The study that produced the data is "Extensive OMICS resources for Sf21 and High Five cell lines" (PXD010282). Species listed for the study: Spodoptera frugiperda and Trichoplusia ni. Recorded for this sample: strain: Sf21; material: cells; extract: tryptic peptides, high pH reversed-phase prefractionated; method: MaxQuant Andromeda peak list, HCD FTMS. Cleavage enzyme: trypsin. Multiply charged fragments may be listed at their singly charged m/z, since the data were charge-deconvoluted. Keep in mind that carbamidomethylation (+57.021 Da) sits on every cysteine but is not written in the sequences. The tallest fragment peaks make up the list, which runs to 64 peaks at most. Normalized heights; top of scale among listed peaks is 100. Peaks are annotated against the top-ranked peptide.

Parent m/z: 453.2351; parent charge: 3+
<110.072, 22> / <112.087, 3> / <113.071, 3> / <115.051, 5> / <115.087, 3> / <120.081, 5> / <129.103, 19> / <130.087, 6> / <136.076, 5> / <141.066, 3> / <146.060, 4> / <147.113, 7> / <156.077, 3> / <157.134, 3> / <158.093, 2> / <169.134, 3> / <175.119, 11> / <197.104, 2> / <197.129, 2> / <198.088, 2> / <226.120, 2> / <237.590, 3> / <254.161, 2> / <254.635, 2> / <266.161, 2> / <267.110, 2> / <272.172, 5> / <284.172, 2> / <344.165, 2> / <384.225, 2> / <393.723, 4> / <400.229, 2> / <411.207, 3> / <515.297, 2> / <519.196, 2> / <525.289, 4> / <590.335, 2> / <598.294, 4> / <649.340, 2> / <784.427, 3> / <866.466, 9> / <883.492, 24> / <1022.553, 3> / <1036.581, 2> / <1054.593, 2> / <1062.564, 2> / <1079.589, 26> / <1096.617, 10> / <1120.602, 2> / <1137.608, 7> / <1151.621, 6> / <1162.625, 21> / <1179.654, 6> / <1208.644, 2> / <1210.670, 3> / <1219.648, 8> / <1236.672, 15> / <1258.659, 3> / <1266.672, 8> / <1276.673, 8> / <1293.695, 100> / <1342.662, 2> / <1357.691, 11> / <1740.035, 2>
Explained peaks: {"R-NH3 immonium": 112.087, "b2": 115.051, "F immonium": 120.081, "y1-NH3": 158.093, "y1": 175.119, "b3-CH4SO": 198.088, "y2-H2O": 254.161, "y2": 272.172, "y6²⁺": 393.723, "y4-NH3": 525.289, "y7-NH3": 866.466, "y7": 883.492, "y9-NH3": 1079.589, "y9": 1096.617, "y10-CH4SO": 1179.654, "y11-CH4SO": 1236.672, "precursor": 1357.691}
Suggested sequence: GGM[+15.9949]GRPPFNRPR
Reliability: 99%
Formula: C57H92N22O15S | Calculated mass: 1356.6833 Da | Precursor mass error: +0.1 ppm | Explained intensity: 32% | Cleavages seen: 6 of 11 | Neutral mass: 1356.683 Da | Residues whose order the peaks leave open: G4-R5, P7-R10